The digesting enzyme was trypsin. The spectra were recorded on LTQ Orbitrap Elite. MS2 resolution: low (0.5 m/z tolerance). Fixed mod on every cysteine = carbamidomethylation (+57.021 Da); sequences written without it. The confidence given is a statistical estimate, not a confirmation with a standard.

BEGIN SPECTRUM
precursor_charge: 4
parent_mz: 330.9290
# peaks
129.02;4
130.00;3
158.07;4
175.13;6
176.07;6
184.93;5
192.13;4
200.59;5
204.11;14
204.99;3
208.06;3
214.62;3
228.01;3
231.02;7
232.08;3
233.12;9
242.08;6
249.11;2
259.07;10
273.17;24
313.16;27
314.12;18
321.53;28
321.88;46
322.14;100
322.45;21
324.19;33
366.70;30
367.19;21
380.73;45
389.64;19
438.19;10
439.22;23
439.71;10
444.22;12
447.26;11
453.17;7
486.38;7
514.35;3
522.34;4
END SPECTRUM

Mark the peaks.
ion	m/z
y2+	204.11
b2+	242.08
y5-H2O++	273.17
y7++	389.64
b7-H2O++	444.22
y8++	447.26

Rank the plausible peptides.
1. KLWDSKFPDGK (very strong)

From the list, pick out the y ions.
y2, y7 and y8.

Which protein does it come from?
SoxAX cytochrome complex subunit A (BAE27_09495, A0A1E7YLZ3), residues 92 to 102; number of other genes with the same peptide: 1.

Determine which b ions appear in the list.
b2.